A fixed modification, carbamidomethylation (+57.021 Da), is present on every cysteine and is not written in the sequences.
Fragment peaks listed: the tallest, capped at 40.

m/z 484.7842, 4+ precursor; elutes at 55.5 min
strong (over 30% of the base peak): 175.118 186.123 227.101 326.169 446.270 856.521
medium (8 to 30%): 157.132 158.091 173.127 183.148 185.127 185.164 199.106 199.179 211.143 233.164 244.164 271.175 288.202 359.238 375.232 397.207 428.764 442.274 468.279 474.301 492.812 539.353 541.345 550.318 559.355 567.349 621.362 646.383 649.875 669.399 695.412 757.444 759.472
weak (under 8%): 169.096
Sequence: KLPEVAGAQ(+0.98)GKPLSISALR, probability 95%
Elemental formula: C86H150N24O26
Monoisotopic mass: 1935.1153 Da
Bond coverage: 13 of 18
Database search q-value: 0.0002
Protein's organism: Nitrospira moscoviensis
Neutral mass: 1935.108 Da
Stretches of unproven order: K1-E4, A8-G10
What each peak is:
856.521: y8
446.270: y4
175.118: y1
227.101: PE internal
326.169: PEV internal
186.123: GK internal
468.279: b4
157.132: AL-CO internal
567.349: b5
646.383: y6
183.148: LP-CO internal
288.202: y2
559.355: y5
185.127: AL internal
359.238: y3
428.764: y8²⁺
199.106: PE-CO internal
158.091: y1-NH3
541.345: y5-H2O
759.472: y7
649.875: y13²⁺
492.812: y9²⁺
211.143: LP internal
621.362: y12²⁺
539.353: a5
397.207: PEVA internal
695.412: b7
271.175: y2-NH3

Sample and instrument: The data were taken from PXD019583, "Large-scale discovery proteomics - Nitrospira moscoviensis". Organism(s): Nitrospira moscoviensis. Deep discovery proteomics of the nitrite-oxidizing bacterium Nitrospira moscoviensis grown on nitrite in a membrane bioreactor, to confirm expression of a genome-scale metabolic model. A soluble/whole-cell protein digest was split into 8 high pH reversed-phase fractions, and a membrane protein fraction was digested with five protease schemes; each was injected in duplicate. Sample conditions: run type: fraction series; strain: M-1; genome: NZ_CP011801.1; material: cells; medium: NOB mineral salts medium with nitrite; setting: membrane bioreactor, steady state; extract: soluble protein fraction, high pH reversed-phase fractionated; fraction: high pH fraction 6. Digestion enzyme: trypsin. Instrument = Q Exactive.